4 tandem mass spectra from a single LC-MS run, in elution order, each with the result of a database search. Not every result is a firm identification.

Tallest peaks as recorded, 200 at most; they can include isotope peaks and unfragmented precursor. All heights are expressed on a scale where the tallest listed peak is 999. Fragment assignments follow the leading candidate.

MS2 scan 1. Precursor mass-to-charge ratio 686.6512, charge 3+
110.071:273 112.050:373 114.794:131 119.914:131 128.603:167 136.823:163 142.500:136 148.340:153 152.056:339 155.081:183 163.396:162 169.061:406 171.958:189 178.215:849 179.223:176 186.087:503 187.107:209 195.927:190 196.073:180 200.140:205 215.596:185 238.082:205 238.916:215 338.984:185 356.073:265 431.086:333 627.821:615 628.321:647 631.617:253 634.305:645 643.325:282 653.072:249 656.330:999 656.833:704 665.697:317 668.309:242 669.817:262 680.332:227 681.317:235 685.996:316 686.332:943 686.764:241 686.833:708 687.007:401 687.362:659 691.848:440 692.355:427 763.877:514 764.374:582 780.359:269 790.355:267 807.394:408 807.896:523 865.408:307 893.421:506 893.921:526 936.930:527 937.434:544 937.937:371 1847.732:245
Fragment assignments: -
Matches: no reliable match
Neutral mass: 2056.932 Da

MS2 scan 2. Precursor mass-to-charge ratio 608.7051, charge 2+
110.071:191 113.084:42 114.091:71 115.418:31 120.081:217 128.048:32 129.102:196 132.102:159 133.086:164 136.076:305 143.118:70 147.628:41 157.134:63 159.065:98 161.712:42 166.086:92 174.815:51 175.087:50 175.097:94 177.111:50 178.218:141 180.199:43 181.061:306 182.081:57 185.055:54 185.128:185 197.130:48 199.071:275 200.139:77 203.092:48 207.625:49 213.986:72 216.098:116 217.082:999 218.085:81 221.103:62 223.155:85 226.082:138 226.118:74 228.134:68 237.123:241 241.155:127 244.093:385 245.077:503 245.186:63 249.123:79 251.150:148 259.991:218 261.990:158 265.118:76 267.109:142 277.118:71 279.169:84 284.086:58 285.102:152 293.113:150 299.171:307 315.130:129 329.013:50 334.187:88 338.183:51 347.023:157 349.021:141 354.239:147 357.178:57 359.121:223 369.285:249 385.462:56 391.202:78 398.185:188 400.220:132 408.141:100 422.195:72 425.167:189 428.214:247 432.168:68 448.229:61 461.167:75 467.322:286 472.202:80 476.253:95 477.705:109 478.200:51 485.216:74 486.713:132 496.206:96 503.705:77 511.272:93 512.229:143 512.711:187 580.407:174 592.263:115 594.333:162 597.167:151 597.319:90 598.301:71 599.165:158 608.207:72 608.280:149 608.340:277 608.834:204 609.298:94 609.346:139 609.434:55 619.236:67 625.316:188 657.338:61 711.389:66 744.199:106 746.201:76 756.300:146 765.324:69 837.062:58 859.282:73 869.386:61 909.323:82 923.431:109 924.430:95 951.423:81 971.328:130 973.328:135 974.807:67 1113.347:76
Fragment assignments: -
Matches: none found
Neutral mass: 1215.396 Da

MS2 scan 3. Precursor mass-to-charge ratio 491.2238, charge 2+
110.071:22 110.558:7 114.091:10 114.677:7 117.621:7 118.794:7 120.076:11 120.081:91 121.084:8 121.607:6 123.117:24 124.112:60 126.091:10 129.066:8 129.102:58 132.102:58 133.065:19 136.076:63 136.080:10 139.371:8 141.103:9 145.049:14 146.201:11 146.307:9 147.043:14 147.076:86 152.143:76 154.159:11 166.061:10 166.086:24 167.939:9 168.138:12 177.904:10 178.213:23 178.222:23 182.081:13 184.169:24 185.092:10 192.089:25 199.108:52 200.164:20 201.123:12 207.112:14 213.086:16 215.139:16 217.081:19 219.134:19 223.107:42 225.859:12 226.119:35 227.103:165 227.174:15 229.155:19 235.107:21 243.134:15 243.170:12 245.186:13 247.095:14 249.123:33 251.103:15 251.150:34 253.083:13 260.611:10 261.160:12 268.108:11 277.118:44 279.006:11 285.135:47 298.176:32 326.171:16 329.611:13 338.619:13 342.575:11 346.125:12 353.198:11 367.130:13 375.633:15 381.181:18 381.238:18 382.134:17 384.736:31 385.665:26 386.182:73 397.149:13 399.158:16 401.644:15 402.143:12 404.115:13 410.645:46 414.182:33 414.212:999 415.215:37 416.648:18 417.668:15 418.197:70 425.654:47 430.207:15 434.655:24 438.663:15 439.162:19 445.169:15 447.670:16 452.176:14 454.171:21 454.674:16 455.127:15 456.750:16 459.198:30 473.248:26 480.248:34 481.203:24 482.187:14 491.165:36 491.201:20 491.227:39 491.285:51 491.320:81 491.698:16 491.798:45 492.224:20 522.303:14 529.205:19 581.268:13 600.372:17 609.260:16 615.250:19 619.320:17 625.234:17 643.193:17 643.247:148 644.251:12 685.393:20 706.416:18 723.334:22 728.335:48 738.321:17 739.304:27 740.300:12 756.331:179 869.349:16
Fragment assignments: -
Matches: none found
Neutral mass: 980.433 Da

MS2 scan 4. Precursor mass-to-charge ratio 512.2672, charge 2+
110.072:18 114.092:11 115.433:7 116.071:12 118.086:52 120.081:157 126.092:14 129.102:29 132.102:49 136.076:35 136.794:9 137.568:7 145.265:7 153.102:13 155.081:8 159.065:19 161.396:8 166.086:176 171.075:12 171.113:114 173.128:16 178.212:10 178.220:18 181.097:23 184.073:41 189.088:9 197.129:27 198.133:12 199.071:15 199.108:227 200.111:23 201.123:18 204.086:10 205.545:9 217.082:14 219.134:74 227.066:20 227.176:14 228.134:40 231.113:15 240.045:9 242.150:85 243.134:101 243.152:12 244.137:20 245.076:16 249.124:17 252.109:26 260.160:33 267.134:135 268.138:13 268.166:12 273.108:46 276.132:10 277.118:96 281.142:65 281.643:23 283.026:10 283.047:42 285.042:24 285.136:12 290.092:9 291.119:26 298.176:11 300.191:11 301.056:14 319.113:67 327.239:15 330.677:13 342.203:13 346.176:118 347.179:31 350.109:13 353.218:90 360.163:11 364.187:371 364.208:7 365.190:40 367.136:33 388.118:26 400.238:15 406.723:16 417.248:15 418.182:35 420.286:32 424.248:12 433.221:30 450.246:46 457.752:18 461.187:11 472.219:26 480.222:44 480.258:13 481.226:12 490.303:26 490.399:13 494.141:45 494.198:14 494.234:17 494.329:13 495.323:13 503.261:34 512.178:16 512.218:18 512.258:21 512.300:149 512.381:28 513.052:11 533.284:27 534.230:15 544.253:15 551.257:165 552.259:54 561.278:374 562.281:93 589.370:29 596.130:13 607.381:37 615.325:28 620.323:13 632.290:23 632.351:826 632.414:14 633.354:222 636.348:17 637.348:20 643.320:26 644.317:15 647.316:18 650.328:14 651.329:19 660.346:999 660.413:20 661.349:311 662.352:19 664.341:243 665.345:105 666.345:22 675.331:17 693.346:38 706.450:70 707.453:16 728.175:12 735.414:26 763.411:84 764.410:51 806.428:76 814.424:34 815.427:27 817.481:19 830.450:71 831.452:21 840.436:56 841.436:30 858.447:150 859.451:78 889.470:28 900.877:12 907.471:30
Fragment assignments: 166.086 y1, 267.134 y2, 364.187 y3, 433.221 b3, 561.278 b4, 281.142 b4++, 660.346 b5, 330.677 b5++, 858.447 b7, 249.124 y2-H2O, 346.176 y3-H2O, 544.253 b4-NH3, 643.320 b5-NH3, 840.436 b7-H2O, 533.284 a4, 632.351 a5, 830.450 a7, 503.261 p-H2O++, 171.113 int PT-CO, 181.097 int PT-H2O, 197.129 int VP, 199.108 int PT, 228.134 int QV, 276.132 int FQ, 277.118 int EF, 298.176 int VPT, 120.081 imm(F), 200.111 int PT M+1, 268.138 y2 M+1, 281.643 b4++ M+1, 347.179 y3-H2O M+1, 365.190 y3 M+1, 562.281 b4 M+1, 633.354 a5 M+1, 644.317 b5-NH3 M+1, 661.349 b5 M+1, 662.352 b5 M+2, 831.452 a7 M+1, 841.436 b7-H2O M+1, 859.451 b7 M+1
Matches:
  REFQVPTF	probable
Chemical formula: C48H70N12O13; Neutral mass: 1022.520 Da

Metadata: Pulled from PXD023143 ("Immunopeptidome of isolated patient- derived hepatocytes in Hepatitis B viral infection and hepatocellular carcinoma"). The sample was prepared from Homo sapiens. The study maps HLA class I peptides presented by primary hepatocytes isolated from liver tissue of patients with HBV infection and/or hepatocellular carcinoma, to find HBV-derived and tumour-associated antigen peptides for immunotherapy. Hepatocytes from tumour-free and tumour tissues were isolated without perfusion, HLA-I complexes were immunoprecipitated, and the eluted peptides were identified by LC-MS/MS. Experimental condition: extract: HLA-I bound peptides (immunoprecipitation). No enzymatic digestion preceded the measurement of these peptides. Instrument: Orbitrap Fusion Lumos; fragmentation: HCD.